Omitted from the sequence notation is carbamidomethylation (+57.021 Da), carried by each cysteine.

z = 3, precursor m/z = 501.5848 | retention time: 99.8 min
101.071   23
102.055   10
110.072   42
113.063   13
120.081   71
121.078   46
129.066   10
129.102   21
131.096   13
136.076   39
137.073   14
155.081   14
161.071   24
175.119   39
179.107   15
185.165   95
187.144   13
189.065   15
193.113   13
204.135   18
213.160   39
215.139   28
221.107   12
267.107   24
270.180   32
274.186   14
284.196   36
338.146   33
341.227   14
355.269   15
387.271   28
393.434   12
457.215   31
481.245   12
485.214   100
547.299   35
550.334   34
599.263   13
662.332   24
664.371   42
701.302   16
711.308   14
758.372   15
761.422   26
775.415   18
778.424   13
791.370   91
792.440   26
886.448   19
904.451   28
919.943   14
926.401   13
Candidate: HEAFPEQNYIVR
Conf.: very strong, 99%
Mods: none
Monoisotopic mass: 1501.7314 Da
Mass error: +0.8 ppm
Explained intensity: 43%
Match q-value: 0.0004
Source protein: Formate dehydrogenase, mitochondrial (LOC112293912, A0A7I4B448)
Taxon: Physcomitrium patens
Order taken from the database: H1-E2, P5-E6
Peaks accounted for:
485.214  b4
120.081  imm F
664.371  y5
110.072  imm H
136.076  imm Y
175.119  y1
550.334  y4
338.146  b3
457.215  a4
387.271  y3
904.451  y7-NH3
792.440  y6
267.107  b2
101.071  imm Q
775.415  y6-NH3
711.308  b6
274.186  y2
102.055  imm E

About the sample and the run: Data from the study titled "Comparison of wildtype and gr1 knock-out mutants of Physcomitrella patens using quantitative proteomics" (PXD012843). Sample source (organism): Physcomitrium patens. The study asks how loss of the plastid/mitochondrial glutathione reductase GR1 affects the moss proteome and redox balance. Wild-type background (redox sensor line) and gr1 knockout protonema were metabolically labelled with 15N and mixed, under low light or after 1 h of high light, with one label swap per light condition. Recorded for this sample: material: protonema; treatment: low light; mixed genotypes: wild type background (plastid roGFP2 sensor line) and gr1 knockout. Cleaved with trypsin. Setup: Q Exactive, HCD.